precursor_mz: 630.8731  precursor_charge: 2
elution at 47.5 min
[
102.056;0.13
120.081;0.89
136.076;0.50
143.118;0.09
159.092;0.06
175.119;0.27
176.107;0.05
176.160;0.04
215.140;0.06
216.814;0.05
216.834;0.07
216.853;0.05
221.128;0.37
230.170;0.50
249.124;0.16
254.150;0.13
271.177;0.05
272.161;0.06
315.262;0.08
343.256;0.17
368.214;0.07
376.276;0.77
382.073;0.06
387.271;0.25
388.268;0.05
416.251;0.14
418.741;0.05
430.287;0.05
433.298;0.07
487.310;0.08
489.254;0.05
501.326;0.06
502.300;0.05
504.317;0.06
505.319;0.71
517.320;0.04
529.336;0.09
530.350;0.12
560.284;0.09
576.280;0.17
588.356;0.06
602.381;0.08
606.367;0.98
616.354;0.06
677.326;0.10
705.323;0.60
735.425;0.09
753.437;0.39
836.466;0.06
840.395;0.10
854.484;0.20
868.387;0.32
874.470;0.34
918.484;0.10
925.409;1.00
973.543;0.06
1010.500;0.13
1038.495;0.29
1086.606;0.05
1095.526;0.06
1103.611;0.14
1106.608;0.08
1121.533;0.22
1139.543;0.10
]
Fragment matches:
175.119 y1
387.271 y3
502.300 y4
918.484 y8
343.256 b1
430.287 b2
517.320 b3
874.470 b6
973.543 b7
271.177 y2-NH3
315.262 a1
102.056 Imm-E
230.170 intact tag
Sequences that fit:
* [+229.1629]-LSSLEDVLR (0.90)
Chemical formula: C52[13C]4H98N13[15N]O18 | Explained intensity: 17% | Protein: Sad1 and UNC84 domain containing 1 (Sun1, A0A8I6A5F2) | Residues: 601-609 | Measured neutral mass: 1259.732 Da

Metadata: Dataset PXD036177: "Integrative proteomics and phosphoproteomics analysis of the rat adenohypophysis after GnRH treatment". Taxonomy: Rattus norvegicus. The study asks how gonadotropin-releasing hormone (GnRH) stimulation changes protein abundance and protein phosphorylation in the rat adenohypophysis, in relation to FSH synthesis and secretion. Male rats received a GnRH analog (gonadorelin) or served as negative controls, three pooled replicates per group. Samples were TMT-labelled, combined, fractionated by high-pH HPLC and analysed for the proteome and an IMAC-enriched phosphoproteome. Sample conditions: material: adenohypophysis; multiplexed conditions: negative control and GnRH (gonadorelin) treated. The protein sample was treated with trypsin for digestion. The fragmentation method was HCD, and the measurements were made on Q Exactive HF.